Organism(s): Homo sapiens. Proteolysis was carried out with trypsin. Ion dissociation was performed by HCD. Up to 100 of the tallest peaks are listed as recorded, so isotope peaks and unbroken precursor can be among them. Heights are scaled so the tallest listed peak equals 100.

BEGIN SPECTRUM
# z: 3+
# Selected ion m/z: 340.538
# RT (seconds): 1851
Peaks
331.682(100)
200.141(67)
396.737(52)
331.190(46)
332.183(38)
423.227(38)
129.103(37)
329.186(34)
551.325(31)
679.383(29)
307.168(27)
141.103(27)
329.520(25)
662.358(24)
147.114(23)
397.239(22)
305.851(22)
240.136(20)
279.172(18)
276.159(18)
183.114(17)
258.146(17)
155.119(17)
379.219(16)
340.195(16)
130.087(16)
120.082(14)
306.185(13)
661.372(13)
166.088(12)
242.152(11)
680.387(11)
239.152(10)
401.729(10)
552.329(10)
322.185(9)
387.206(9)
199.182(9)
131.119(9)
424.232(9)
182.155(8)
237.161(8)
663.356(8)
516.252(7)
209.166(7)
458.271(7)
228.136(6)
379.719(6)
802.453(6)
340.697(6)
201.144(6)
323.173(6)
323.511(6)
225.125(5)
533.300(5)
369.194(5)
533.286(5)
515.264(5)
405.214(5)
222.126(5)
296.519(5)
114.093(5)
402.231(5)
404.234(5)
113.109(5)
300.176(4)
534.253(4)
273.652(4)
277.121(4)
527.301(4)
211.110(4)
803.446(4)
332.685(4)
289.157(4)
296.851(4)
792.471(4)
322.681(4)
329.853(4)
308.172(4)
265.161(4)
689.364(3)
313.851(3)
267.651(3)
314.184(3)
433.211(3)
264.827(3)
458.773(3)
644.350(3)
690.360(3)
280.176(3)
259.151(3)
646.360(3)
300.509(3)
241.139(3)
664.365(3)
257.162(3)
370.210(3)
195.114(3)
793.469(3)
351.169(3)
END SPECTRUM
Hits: {"NIIQKFEK": 0.99}
Modifications: none
Molecular formula: C47H78N12O13
From protein: Beta-galactosidase (GLB1, P16278)
Protein positions: 352-359
Species: Homo sapiens
Neutral mass: 1018.592 Da
Stretches of unproven order: N1-I2
Peaks accounted for: y1 at 147.114; y2 at 276.159; y3 at 423.227; y4 at 551.325; y5 at 679.383; y6 at 792.471; y6 2+ at 396.737; y6 3+ at 264.827; b2 at 228.136; y1-H2O at 129.103; y1-NH3 at 130.087; y2-H2O at 258.146; y3-H2O at 405.214; y4-NH3 2+ at 267.651; y5-H2O at 661.372; y5-NH3 at 662.358; y5-H2O 2+ at 331.190; y5-NH3 2+ at 331.682; b2-NH3 at 211.110; a2 at 200.141; int IQ at 242.152; int QK at 257.162; int FE at 277.121; int QKF at 404.234; imm. F at 120.082; a2 M+1 at 201.144; y2-H2O M+1 at 259.151; y5-NH3 2+ M+1 at 332.183; y5-NH3 2+ M+2 at 332.685; y6 2+ M+1 at 397.239; y3 M+1 at 424.232; y4 M+1 at 552.329; y5-NH3 M+1 at 663.356; y5-NH3 M+2 at 664.365; y5 M+1 at 680.387; y6 M+1 at 793.469